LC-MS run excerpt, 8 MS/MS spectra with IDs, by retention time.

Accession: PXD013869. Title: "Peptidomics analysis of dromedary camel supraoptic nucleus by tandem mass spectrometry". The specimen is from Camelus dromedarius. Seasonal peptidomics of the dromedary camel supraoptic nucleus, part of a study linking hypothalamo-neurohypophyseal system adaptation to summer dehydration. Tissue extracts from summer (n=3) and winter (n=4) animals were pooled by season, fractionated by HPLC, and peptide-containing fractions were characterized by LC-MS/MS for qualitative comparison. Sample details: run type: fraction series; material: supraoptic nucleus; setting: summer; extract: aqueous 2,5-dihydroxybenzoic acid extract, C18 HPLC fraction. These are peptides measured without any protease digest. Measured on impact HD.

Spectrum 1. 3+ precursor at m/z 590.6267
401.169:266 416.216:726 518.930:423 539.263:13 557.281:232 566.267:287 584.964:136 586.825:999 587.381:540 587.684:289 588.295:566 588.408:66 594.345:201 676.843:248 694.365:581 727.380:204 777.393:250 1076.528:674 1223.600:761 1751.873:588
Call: TDTTKFTGSHKERFD 90%
Annotation: 401.169: b(4)-H2O; 416.216: y(6)++; 566.267: y(4); 584.964: precursor-NH3+++; 694.365: b(6); 777.393: y(13)++; 1076.528: b(10); 1223.600: y(10)

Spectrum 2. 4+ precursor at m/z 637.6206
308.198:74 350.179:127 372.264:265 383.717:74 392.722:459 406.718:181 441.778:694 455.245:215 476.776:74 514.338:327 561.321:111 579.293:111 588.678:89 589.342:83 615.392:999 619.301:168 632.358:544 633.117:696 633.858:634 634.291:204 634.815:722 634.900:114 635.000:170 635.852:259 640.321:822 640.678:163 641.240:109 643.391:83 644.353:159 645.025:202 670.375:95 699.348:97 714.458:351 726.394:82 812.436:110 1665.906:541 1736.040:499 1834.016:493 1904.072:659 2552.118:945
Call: ASGPERTIPITREEKPAVTAAPKK 90%
Annotation: 308.198: y(6)++; 350.179: b(7)++; 372.264: y(3); 406.718: b(8)++; 441.778: y(9)++; 455.245: b(9)++; 514.338: y(5); 615.392: y(6); 633.117: precursor-H2O++++; 645.025: b(18)+++; 699.348: b(7); 714.458: y(7); 726.394: int. PITREE; 812.436: b(8); 1665.906: b(15); 1736.040: y(16); 1834.016: b(17)

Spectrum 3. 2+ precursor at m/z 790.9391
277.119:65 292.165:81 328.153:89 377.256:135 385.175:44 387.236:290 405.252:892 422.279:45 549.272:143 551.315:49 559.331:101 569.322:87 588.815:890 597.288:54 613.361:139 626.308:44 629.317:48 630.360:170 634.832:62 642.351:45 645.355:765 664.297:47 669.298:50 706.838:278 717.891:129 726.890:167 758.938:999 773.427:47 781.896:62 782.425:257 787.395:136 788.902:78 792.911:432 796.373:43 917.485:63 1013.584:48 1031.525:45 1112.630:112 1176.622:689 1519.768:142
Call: KYLPGPLQDM(ox)FKK 99%
Annotation: 292.165: b(2); 377.256: a(3); 387.236: b(3)-H2O; 405.252: b(3); 422.279: y(3); 551.315: y(4)-H2O; 559.331: b(5); 569.322: y(4); 588.815: y(10)++; 613.361: y(11)-CH4SO++; 645.355: y(11)++; 717.891: b(12)++; 726.890: y(12)++; 758.938: precursor-CH4SO++; 782.425: precursor-NH3++; 1112.630: y(10)-CH4SO; 1176.622: y(10)

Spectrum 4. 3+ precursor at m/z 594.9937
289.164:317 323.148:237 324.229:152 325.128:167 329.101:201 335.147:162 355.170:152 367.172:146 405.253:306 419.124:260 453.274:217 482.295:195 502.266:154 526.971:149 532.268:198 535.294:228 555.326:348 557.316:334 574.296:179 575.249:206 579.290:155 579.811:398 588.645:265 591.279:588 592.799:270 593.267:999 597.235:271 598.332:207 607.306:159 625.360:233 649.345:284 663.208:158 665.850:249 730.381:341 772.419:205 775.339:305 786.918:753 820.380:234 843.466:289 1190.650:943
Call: PLLEATPKLGDEKDVSA 90%
Annotation: 324.229: b(3); 453.274: b(4); 482.295: b(9)++; 502.266: y(5)-NH3; 579.811: y(11)++; 625.360: b(6); 665.850: y(13)++; 730.381: y(14)++; 786.918: y(15)++; 820.380: y(8); 843.466: y(16)++

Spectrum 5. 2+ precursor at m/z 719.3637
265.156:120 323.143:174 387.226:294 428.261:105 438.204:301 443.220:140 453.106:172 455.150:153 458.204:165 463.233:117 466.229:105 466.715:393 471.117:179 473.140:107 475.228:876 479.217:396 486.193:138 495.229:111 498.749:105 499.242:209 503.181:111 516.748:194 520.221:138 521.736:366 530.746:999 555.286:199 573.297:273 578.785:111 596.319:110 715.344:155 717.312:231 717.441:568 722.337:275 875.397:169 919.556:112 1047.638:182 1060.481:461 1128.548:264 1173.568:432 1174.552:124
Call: GLKEM(ox)DNAGQLVF 90%
Annotation: 265.156: y(2); 438.204: b(8)++; 458.204: b(9)-NH3++; 466.715: b(9)++; 521.736: b(10)-H2O++; 530.746: b(10)++; 875.397: b(8); 1060.481: b(10); 1173.568: b(11); 1174.552: b(11) 13C

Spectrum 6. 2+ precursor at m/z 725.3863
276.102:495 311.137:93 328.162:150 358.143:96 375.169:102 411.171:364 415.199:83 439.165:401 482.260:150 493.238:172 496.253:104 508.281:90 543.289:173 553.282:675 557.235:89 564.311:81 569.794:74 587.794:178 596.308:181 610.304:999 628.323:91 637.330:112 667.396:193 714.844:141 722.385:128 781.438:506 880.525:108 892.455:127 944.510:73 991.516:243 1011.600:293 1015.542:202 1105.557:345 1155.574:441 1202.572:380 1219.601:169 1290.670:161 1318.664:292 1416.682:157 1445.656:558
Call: GM(ox)AYPRISVNNVL 99%
Annotation: 276.102: b(3); 328.162: int. VNN; 375.169: b(4)-CH4SO; 411.171: a(4); 415.199: int. SVNN; 439.165: b(4); 496.253: b(9)++; 553.282: b(10)++; 610.304: b(11)++; 628.323: y(6)-NH3; 667.396: int. PRISVN; 892.455: b(8); 991.516: b(9); 1011.600: y(9); 1105.557: b(10); 1202.572: b(11)-NH3; 1219.601: b(11); 1290.670: a(12); 1318.664: b(12)

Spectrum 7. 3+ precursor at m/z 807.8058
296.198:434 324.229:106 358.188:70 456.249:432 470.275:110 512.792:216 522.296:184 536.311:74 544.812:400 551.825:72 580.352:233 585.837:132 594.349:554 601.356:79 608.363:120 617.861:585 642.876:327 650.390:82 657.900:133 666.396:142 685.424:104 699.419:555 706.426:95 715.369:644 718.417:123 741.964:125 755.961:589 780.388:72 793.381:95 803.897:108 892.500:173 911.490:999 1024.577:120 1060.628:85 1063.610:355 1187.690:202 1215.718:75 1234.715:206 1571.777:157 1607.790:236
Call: PVVPEPVKNQVPIIPVPLKDQD 90%
Annotation: 296.198: b(3); 324.229: int. PII; 358.188: y(6)++; 456.249: y(8)++; 470.275: int. VKNQ; 512.792: y(9)++; 522.296: b(5); 544.812: b(10)++; 585.837: b(11)-NH3++; 594.349: b(11)++; 617.861: y(11)++; 642.876: b(12)++; 650.390: int. PVPLKD; 666.396: int. PVKNQV; 699.419: b(13)++; 715.369: y(6); 718.417: b(7); 755.961: b(14)++; 911.490: y(8); 1024.577: y(9); 1063.610: y(19)++; 1187.690: b(11); 1234.715: y(11)

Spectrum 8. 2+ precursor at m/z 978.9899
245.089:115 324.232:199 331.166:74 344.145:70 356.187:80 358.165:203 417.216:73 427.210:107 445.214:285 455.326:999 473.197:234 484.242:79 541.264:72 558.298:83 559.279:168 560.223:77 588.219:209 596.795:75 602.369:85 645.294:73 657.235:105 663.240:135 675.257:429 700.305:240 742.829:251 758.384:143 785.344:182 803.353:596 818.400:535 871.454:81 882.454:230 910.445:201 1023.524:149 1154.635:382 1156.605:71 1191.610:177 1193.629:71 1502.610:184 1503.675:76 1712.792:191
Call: DELDDSKPPPSSSM(ox)PLIL 90%
Annotation: 324.232: int. PLI; 331.166: int. DSK; 344.145: int. LDD; 358.165: b(3); 445.214: int. SM(ox)PL; 455.326: y(4); 473.197: b(4); 560.223: a(5); 588.219: b(5); 602.369: y(5); 657.235: b(6)-H2O; 675.257: b(6); 742.829: b(14)-H2O++; 785.344: b(7)-H2O; 803.353: b(7); 1154.635: y(11); 1502.610: b(14); 1712.792: b(16)